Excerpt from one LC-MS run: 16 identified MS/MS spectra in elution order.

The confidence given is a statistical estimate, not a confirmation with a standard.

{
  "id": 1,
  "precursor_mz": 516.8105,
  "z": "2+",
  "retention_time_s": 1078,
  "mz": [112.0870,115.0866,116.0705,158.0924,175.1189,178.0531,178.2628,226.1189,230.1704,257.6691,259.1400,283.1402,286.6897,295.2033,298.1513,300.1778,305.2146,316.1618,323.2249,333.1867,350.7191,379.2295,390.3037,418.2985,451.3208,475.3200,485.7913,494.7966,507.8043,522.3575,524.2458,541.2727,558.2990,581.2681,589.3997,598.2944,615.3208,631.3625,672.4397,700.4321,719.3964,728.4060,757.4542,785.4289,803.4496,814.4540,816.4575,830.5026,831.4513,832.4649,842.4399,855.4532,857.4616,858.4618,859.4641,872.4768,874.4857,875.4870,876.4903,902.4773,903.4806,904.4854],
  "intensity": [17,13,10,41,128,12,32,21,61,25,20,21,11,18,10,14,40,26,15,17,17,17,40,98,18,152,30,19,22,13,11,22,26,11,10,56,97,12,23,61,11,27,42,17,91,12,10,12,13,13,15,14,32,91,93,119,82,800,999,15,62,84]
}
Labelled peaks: [(175.1189, "y1"), (333.1867, "y3"), (558.2990, "y5"), (615.3208, "y6"), (418.2985, "b1"), (475.3200, "b2"), (700.4321, "b4"), (757.4542, "b5"), (158.0924, "y1-17"), (259.1400, "y2-17"), (316.1618, "y3-17"), (541.2727, "y5-17"), (598.2944, "y6-17"), (390.3037, "a1"), (672.4397, "a4"), (507.8043, "parent-18^2"), (283.1402, "internal-GPQ"), (112.0870, "imm. R-17"), (305.2146, "tag ion")]
Best hit: [TMTpro]-LGPQGTR
Confidence: 0.99
Modifications: a TMTpro tag on the N-terminus
Calculated monoisotopic mass: 1031.6048 Da
Explained intensity: 24%
Observed mass: 1031.606 Da

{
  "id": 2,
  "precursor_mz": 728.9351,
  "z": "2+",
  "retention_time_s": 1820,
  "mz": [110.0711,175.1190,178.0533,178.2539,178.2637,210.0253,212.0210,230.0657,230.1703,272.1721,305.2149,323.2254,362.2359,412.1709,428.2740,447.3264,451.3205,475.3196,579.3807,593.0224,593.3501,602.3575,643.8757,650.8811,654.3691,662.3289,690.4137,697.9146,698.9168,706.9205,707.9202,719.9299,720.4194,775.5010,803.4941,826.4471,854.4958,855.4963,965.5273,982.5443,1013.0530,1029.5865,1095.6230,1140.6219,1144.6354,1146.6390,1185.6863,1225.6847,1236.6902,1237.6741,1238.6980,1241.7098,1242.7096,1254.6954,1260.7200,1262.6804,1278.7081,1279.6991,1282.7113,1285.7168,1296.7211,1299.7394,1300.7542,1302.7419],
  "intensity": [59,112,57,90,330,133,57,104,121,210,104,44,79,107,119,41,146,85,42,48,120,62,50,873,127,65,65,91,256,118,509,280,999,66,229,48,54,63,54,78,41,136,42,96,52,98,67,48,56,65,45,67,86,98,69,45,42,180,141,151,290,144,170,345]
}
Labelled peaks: [(175.1190, "y1"), (272.1721, "y2"), (428.2740, "y3"), (654.3691, "y5"), (982.5443, "y9"), (1095.6230, "y10"), (362.2359, "b1"), (475.3196, "b2"), (690.4137, "b5"), (803.4941, "b6"), (1029.5865, "b8"), (1185.6863, "b9"), (593.3501, "b9^2"), (447.3264, "a2"), (775.5010, "a6"), (719.9299, "parent-18^2"), (720.4194, "parent-17^2"), (305.2149, "tag ion")]
Best hit: [TMTpro]-GLGTGLPERPR
Confidence: 0.99
Modifications: a TMTpro tag on the N-terminus
Calculated monoisotopic mass: 1455.8483 Da
Explained intensity: 33%
Observed mass: 1455.856 Da

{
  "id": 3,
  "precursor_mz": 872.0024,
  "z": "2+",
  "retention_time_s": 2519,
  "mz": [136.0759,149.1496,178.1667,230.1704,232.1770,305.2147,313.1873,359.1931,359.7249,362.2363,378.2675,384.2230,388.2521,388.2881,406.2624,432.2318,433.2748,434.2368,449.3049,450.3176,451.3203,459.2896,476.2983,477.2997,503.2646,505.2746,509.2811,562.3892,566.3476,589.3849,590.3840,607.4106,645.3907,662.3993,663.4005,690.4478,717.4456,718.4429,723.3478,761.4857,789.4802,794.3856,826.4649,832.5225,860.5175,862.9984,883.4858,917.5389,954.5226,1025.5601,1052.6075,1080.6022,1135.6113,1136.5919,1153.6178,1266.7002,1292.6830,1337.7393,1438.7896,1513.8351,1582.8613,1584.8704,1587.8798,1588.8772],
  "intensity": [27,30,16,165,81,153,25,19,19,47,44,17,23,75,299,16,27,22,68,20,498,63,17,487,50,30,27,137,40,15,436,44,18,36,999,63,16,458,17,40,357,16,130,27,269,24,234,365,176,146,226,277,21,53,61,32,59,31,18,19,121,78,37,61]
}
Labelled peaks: [(451.3203, "y1"), (566.3476, "y2"), (663.4005, "y3"), (826.4649, "y4"), (883.4858, "y5"), (954.5226, "y6"), (1025.5601, "y7"), (1153.6178, "y8"), (1266.7002, "y9"), (1337.7393, "y10"), (406.2624, "b1"), (477.2997, "b2"), (590.3840, "b3"), (718.4429, "b4"), (789.4802, "b5"), (860.5175, "b6"), (917.5389, "b7"), (1080.6022, "b8"), (1292.6830, "b10"), (645.3907, "y3-18"), (1135.6113, "y8-18"), (1136.5919, "y8-17"), (459.2896, "b2-18"), (378.2675, "a1"), (449.3049, "a2"), (562.3892, "a3"), (690.4478, "a4"), (761.4857, "a5"), (832.5225, "a6"), (1052.6075, "a8"), (862.9984, "parent-18^2"), (313.1873, "internal-AIQ"), (384.2230, "internal-AIQA"), (136.0759, "imm. Y"), (305.2147, "tag ion")]
Best hit: [TMTpro]-TAIQAAGYPDK[TMTpro]
Confidence: 0.99
Modifications: a TMTpro tag on the N-terminus and a TMTpro tag on K11
Calculated monoisotopic mass: 1741.9860 Da
Explained intensity: 85%
Observed mass: 1741.990 Da

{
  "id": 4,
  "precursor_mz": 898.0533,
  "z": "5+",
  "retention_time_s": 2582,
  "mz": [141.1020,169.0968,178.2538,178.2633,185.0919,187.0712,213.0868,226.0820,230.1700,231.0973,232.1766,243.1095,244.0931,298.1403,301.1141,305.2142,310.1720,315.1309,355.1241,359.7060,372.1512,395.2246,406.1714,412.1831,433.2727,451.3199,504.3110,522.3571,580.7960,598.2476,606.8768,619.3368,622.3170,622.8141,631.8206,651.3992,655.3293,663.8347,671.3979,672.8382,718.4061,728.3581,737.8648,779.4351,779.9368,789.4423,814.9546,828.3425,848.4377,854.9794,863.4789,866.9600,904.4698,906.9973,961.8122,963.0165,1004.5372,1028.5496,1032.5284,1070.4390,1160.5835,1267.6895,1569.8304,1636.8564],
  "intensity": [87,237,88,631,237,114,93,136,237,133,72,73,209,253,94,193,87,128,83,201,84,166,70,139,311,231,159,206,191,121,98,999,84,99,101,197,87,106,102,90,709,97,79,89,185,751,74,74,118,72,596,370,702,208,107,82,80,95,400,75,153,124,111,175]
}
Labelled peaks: [(451.3199, "y1"), (522.3571, "y2"), (651.3992, "y3"), (606.8768, "y5^2"), (671.3979, "y6^2"), (779.4351, "y8^2"), (814.9546, "y9^2"), (863.4789, "y10^2"), (906.9973, "y11^2"), (433.2727, "b1"), (504.3110, "b2"), (619.3368, "b3"), (718.4061, "b4"), (789.4423, "b5"), (904.4698, "b6"), (1032.5284, "b7"), (1160.5835, "b8"), (1004.5372, "a7"), (141.1020, "internal-PA-28"), (169.0968, "internal-PA"), (185.0919, "internal-SP"), (187.0712, "internal-AD"), (213.0868, "internal-TE-18"), (231.0973, "internal-TE"), (243.1095, "internal-NQ"), (244.0931, "internal-DQ"), (298.1403, "internal-PAE"), (301.1141, "internal-ENG"), (315.1309, "internal-ADQ"), (372.1512, "internal-DQQ"), (412.1831, "internal-PAEN"), (598.2476, "internal-PAENGE"), (305.2142, "tag ion")]
Best hit: [TMTpro]-QADVADQQTTELPAENGETENQSPASEEEK[TMTpro]EAK[TMTpro]
Confidence: 0.99
Modifications: a TMTpro tag on the N-terminus, a TMTpro tag on K30 and a TMTpro tag on K33
Calculated monoisotopic mass: 4485.2089 Da
Explained intensity: 66%
Observed mass: 4485.230 Da

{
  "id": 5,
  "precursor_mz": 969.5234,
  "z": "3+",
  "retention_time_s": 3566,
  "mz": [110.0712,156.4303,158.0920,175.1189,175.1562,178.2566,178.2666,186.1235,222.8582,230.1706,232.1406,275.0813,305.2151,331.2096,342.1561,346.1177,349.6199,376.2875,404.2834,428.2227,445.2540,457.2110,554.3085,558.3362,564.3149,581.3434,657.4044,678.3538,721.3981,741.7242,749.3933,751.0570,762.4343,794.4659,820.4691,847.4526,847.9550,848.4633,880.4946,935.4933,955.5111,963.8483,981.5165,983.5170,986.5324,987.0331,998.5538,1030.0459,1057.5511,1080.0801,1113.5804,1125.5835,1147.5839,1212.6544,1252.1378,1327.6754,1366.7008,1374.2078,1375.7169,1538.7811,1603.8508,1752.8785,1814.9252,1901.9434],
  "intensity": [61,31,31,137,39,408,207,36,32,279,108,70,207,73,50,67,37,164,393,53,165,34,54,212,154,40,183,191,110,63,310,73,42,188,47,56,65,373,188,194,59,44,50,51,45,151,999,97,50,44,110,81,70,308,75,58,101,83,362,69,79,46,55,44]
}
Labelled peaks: [(175.1189, "y1"), (232.1406, "y2"), (331.2096, "y3"), (445.2540, "y4"), (558.3362, "y5"), (657.4044, "y6"), (794.4659, "y7"), (998.5538, "y9"), (1113.5804, "y10"), (1212.6544, "y11"), (1327.6754, "y12"), (880.4946, "y13^2"), (986.5324, "y15^2"), (1030.0459, "y16^2"), (1252.1378, "y20^2"), (404.2834, "b1"), (564.3149, "b2"), (678.3538, "b3"), (749.3933, "b4"), (848.4633, "b5"), (935.4933, "b6"), (1147.5839, "b8"), (847.9550, "b10^2"), (983.5170, "b13^2"), (1125.5835, "b15^2"), (158.0920, "y1-17"), (428.2227, "y4-17"), (376.2875, "a1"), (721.3981, "a4"), (820.4691, "a5"), (963.8483, "parent-17^3"), (275.0813, "internal-C[Carbamidomethyl]N"), (342.1561, "internal-GFH"), (346.1177, "internal-C[Carbamidomethyl]NA"), (762.4343, "internal-DK[TMTpro]DV"), (110.0712, "imm. H"), (305.2151, "tag ion")]
Best hit: [TMTpro]-VC[Carbamidomethyl]NAVSPDK[TMTpro]DVDGFHVINVGR
Confidence: 0.99
Modifications: a TMTpro tag on the N-terminus, carbamidomethylation on C2 and a TMTpro tag on K9
Calculated monoisotopic mass: 2905.5366 Da
Explained intensity: 69%
Observed mass: 2905.548 Da

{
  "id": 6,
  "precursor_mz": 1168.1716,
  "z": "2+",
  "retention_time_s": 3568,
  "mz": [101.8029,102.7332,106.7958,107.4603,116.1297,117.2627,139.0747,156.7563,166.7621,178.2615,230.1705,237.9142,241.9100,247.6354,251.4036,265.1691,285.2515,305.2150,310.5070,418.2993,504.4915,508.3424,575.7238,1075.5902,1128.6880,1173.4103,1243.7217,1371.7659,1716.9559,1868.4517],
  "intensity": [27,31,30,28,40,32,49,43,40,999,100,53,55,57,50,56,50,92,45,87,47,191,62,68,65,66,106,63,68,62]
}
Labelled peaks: [(508.3424, "y2"), (418.2993, "b1"), (1128.6880, "b4"), (1243.7217, "b5"), (1075.5902, "y7-17"), (305.2150, "tag ion")]
Best hit: [TMTpro]-LYK[TMTpro]DDQLLDDGK[TMTpro]
Confidence: 0.90
Modifications: a TMTpro tag on the N-terminus, a TMTpro tag on K3 and a TMTpro tag on K12
Calculated monoisotopic mass: 2334.3253 Da
Explained intensity: 22%
Observed mass: 2334.329 Da

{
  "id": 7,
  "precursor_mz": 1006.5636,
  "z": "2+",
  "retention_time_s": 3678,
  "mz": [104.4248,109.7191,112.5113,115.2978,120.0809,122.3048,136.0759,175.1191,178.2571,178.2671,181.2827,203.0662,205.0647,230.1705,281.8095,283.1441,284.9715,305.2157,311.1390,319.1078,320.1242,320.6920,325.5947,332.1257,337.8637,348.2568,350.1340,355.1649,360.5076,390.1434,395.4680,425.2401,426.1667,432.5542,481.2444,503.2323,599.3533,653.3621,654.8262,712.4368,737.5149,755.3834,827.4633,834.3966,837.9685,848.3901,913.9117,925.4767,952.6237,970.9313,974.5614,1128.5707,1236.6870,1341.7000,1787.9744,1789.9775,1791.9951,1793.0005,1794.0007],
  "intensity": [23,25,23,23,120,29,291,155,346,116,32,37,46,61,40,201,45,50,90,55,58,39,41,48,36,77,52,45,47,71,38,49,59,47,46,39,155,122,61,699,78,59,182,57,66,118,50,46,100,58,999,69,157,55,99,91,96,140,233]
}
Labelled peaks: [(175.1191, "y1"), (599.3533, "y5"), (712.4368, "y6"), (827.4633, "y7"), (1128.5707, "y9"), (737.5149, "b1"), (1236.6870, "b5-64"), (974.5614, "parent-64^2"), (425.2401, "internal-PEVV"), (305.2157, "tag ion")]
Best hit: [TMTpro]-K[TMTpro]M[Oxidation]WDDLPEVVR
Confidence: 0.99
Modifications: a TMTpro tag on the N-terminus, a TMTpro tag on K1 and oxidation on M2
Calculated monoisotopic mass: 2011.1058 Da
Explained intensity: 41%
Observed mass: 2011.113 Da

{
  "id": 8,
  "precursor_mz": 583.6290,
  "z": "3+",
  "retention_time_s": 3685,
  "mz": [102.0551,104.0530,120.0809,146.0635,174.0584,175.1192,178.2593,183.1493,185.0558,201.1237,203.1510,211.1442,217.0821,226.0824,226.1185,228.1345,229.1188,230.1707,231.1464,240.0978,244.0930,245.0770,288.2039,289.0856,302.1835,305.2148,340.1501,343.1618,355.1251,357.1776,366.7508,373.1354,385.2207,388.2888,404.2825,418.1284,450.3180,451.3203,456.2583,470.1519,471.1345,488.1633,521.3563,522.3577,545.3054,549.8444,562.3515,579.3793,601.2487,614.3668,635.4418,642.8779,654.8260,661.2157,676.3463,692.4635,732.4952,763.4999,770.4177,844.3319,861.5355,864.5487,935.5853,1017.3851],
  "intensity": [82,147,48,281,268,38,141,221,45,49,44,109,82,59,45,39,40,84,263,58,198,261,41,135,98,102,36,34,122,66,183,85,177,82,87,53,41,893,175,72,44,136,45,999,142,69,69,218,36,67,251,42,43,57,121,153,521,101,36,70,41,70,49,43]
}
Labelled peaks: [(451.3203, "y1"), (522.3577, "y2"), (635.4418, "y3"), (732.4952, "y4"), (366.7508, "y4^2"), (861.5355, "y5"), (174.0584, "b1"), (289.0856, "b2"), (418.1284, "b3"), (661.2157, "b5"), (1017.3851, "b8"), (146.0635, "a1"), (183.1493, "internal-PL-28"), (201.1237, "internal-DL-28"), (211.1442, "internal-PL"), (217.0821, "internal-DE-28"), (228.1345, "internal-LN"), (229.1188, "internal-DL"), (244.0930, "internal-QD"), (245.0770, "internal-DE"), (343.1618, "internal-DLN"), (355.1251, "internal-DEQ-18"), (357.1776, "internal-QDL"), (373.1354, "internal-DEQ"), (488.1633, "internal-DEQD"), (102.0551, "imm. E"), (104.0530, "imm. M"), (305.2148, "tag ion")]
Best hit: [Acetyl]-MDEQDLNEPLAK[TMTpro]
Confidence: 0.99
Modifications: acetylation on the N-terminus and a TMTpro tag on K12
Calculated monoisotopic mass: 1747.8623 Da
Explained intensity: 65%
Observed mass: 1747.865 Da

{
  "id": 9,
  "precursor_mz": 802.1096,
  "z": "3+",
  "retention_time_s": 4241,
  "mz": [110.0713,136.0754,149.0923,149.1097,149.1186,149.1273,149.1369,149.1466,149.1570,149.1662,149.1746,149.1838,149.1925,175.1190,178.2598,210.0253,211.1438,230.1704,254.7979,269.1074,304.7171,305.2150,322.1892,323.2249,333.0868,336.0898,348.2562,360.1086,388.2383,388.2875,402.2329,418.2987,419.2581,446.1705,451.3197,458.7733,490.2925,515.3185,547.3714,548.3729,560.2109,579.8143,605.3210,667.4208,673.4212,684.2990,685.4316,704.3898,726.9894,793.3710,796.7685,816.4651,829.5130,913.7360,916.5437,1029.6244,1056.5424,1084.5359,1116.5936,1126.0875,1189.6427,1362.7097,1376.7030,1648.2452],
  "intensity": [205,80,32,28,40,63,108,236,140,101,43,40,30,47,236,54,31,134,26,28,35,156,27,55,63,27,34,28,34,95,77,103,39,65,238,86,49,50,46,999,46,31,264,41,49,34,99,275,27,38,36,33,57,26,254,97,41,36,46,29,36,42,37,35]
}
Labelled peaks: [(451.3197, "y1"), (548.3729, "y2"), (685.4316, "y3"), (816.4651, "y4"), (579.8143, "y7^2"), (419.2581, "b1"), (490.2925, "b2"), (605.3210, "b3"), (704.3898, "b4"), (916.5437, "b6"), (1029.6244, "b7"), (1189.6427, "b8"), (667.4208, "y3-18"), (269.1074, "internal-MH"), (333.0868, "internal-C[Carbamidomethyl]GD"), (446.1705, "internal-LC[Carbamidomethyl]GD"), (110.0713, "imm. H"), (305.2150, "tag ion")]
Best hit: [TMTpro]-NADVVLLC[Carbamidomethyl]GDLNMHPK[TMTpro]
Confidence: 0.90
Modifications: a TMTpro tag on the N-terminus, carbamidomethylation on C8 and a TMTpro tag on K16
Calculated monoisotopic mass: 2403.2900 Da
Explained intensity: 52%
Observed mass: 2403.307 Da

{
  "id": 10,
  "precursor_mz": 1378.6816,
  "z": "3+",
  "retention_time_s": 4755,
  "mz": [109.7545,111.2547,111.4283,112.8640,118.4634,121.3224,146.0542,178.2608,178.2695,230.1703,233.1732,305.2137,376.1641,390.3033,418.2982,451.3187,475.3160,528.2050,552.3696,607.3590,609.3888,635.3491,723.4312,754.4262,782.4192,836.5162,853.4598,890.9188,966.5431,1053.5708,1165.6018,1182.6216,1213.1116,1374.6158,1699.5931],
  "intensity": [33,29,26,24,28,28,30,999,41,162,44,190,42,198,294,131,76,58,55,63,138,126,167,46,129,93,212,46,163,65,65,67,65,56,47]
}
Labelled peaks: [(451.3187, "y1"), (552.3696, "y2"), (609.3888, "y3"), (723.4312, "y4"), (836.5162, "y5"), (1213.1116, "y21^2"), (418.2982, "b1"), (475.3160, "b2"), (635.3491, "b3"), (782.4192, "b4"), (853.4598, "b5"), (966.5431, "b6"), (1053.5708, "b7"), (1182.6216, "b8"), (390.3033, "a1"), (607.3590, "a3"), (754.4262, "a4"), (528.2050, "internal-PGNGSD"), (305.2137, "tag ion")]
Best hit: [TMTpro]-IGC[Carbamidomethyl]FALSEPGNGSDAGAASTTAREEGDSWVLNGTK[TMTpro]
Confidence: 0.90
Modifications: a TMTpro tag on the N-terminus, carbamidomethylation on C3 and a TMTpro tag on K35
Calculated monoisotopic mass: 4133.0257 Da
Explained intensity: 58%
Observed mass: 4133.023 Da

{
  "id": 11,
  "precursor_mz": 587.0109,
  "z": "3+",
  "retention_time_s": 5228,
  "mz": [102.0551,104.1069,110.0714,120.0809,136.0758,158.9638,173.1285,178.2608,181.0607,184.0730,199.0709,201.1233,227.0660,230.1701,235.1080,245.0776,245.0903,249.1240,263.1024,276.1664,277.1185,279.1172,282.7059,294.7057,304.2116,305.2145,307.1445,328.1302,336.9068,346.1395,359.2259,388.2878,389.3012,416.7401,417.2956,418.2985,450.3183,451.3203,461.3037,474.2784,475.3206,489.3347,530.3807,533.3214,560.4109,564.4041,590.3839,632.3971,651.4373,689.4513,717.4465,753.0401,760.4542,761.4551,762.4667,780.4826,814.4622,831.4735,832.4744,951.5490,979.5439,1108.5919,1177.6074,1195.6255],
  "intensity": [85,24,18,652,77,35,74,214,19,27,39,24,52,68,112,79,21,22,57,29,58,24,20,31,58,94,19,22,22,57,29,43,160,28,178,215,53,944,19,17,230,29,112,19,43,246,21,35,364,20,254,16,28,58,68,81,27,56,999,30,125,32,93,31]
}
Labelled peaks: [(451.3203, "y1"), (564.4041, "y2"), (282.7059, "y2^2"), (651.4373, "y3"), (780.4826, "y4"), (418.2985, "b1"), (475.3206, "b2"), (717.4465, "b4"), (832.4744, "b5"), (979.5439, "b6"), (1108.5919, "b7"), (1195.6255, "b8"), (762.4667, "y4-18"), (814.4622, "b5-18"), (1177.6074, "b8-18"), (560.4109, "a3"), (689.4513, "a4"), (951.5490, "a6"), (173.1285, "internal-SL-28"), (201.1233, "internal-SL"), (227.0660, "internal-ED-18"), (235.1080, "internal-DF-28"), (245.0776, "internal-ED"), (249.1240, "internal-FE-28"), (263.1024, "internal-DF"), (277.1185, "internal-FE"), (102.0551, "imm. E"), (120.0809, "imm. F"), (305.2145, "tag ion")]
Best hit: [TMTpro]-LGLEDFESLK[TMTpro]
Confidence: 0.99
Modifications: a TMTpro tag on the N-terminus and a TMTpro tag on K10
Calculated monoisotopic mass: 1758.0060 Da
Explained intensity: 75%
Observed mass: 1758.011 Da

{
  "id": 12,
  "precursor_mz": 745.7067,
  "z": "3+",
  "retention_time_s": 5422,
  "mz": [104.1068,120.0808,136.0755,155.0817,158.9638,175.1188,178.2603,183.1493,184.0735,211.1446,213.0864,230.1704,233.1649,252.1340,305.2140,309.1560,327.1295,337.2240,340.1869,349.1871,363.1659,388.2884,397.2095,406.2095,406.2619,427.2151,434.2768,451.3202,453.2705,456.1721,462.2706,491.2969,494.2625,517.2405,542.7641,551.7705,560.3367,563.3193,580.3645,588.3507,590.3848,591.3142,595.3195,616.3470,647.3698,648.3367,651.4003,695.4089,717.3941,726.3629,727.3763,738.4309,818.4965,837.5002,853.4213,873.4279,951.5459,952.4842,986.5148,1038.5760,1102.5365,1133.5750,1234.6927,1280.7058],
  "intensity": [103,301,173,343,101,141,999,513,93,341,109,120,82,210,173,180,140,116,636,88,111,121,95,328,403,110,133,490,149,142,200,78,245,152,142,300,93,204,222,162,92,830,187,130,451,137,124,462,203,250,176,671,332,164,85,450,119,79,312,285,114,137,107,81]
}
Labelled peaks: [(175.1188, "y1"), (595.3195, "y5"), (726.3629, "y6"), (873.4279, "y7"), (986.5148, "y8"), (1133.5750, "y9"), (406.2619, "b1"), (560.3367, "b3"), (647.3698, "b4"), (1102.5365, "b8"), (327.1295, "internal-PDN"), (456.1721, "internal-PDNE"), (120.0808, "imm. F"), (136.0755, "imm. Y"), (305.2140, "tag ion")]
Best hit: [TMTpro]-TPGSPDNEFLFMYSVAR
Confidence: 0.99
Modifications: a TMTpro tag on the N-terminus
Calculated monoisotopic mass: 2234.1002 Da
Explained intensity: 23%
Observed mass: 2234.098 Da

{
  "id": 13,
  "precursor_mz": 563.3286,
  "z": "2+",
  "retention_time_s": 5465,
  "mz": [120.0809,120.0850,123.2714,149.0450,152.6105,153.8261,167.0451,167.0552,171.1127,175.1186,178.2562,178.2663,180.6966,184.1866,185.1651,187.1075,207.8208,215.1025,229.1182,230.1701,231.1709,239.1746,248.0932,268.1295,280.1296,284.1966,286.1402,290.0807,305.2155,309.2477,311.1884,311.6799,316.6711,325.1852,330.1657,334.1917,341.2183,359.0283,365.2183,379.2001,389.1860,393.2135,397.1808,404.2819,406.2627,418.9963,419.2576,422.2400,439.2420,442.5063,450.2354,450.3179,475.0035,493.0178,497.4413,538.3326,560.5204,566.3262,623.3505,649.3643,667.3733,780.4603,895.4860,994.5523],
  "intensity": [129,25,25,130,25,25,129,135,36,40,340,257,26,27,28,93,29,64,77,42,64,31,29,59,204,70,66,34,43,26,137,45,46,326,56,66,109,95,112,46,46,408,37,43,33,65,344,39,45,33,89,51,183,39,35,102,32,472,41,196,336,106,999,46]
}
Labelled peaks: [(231.1709, "y2"), (419.2576, "b1"), (566.3262, "b2"), (667.3733, "b3"), (780.4603, "b4"), (895.4860, "b5"), (994.5523, "b6"), (649.3643, "b3-18"), (538.3326, "a2"), (330.1657, "internal-TLD"), (120.0809, "imm. F"), (305.2155, "tag ion")]
Best hit: [TMTpro]-NFTLDVI
Confidence: 0.99
Modifications: a TMTpro tag on the N-terminus
Calculated monoisotopic mass: 1124.6402 Da
Explained intensity: 40%
Observed mass: 1124.643 Da

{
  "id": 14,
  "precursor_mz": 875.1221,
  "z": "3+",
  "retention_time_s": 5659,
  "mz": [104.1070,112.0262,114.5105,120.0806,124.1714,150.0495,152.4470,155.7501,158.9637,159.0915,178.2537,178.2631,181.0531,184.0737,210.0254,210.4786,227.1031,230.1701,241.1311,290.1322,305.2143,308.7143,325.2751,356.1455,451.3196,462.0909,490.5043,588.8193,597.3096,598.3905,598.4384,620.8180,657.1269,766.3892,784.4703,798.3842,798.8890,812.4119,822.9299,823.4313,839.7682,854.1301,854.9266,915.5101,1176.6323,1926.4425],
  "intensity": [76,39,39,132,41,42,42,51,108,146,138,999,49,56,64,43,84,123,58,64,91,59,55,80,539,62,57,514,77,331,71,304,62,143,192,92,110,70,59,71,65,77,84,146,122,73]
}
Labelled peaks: [(451.3196, "y1"), (598.3905, "y2"), (784.4703, "y3"), (915.5101, "y4"), (620.8180, "b8^2"), (798.3842, "b11^2"), (854.9266, "b12^2"), (1176.6323, "b8-64"), (356.1455, "internal-PEE"), (120.0806, "imm. F"), (159.0915, "imm. W"), (305.2143, "tag ion"), (798.8890, "b11^2 M+1")]
Best hit: [TMTpro]-M[Oxidation]REFGIADPEEIMWFK[TMTpro]
Confidence: 0.90
Modifications: a TMTpro tag on the N-terminus, oxidation on M1 and a TMTpro tag on K16
Calculated monoisotopic mass: 2622.3471 Da
Explained intensity: 39%
Observed mass: 2622.344 Da

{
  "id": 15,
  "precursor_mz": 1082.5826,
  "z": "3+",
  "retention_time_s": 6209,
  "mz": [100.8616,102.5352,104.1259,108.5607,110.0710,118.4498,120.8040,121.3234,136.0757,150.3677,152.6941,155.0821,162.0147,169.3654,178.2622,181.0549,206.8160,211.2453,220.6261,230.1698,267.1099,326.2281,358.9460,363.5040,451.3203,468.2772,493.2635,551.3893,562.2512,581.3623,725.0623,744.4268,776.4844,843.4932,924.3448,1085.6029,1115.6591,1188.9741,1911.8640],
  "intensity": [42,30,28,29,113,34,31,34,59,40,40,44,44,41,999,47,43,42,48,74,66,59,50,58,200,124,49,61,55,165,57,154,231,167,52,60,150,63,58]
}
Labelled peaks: [(451.3203, "y1"), (776.4844, "y4"), (1115.6591, "y7"), (468.2772, "b1"), (581.3623, "b2"), (744.4268, "b3"), (843.4932, "b4"), (110.0710, "imm. H"), (136.0757, "imm. Y")]
Best hit: [TMTpro]-YLYVLEFSDYPGIHEPLEPEVK[TMTpro]
Confidence: 0.90
Modifications: a TMTpro tag on the N-terminus and a TMTpro tag on K22
Calculated monoisotopic mass: 3244.7193 Da
Explained intensity: 36%
Observed mass: 3244.726 Da

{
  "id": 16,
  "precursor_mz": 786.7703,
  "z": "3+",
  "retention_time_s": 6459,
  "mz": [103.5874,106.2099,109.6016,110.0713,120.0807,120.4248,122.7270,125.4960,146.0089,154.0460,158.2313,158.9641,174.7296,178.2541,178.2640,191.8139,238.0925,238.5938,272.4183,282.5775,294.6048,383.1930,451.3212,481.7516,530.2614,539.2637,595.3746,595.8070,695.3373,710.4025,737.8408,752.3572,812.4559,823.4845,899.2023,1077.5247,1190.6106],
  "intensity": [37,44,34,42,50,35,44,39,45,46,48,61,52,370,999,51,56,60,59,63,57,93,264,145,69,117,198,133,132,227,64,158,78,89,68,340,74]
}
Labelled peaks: [(451.3212, "y1"), (595.3746, "y3"), (710.4025, "y4"), (823.4845, "y5"), (695.3373, "b3"), (752.3572, "b4"), (1077.5247, "b7"), (1190.6106, "b8"), (383.1930, "internal-GPID"), (120.0807, "imm. F")]
Best hit: [TMTpro]-C[Carbamidomethyl]TEGPIDLVFVIDGSK[TMTpro]
Confidence: 0.99
Modifications: a TMTpro tag on the N-terminus, carbamidomethylation on C1 and a TMTpro tag on K16
Calculated monoisotopic mass: 2357.2798 Da
Explained intensity: 36%
Observed mass: 2357.289 Da

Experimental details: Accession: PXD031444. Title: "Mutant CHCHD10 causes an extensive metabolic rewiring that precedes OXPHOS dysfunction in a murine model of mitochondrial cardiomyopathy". The specimen is from Mus musculus. Sample details: material: heart. enzyme=trypsin. Instrument: Orbitrap Fusion Lumos; fragmentation: HCD.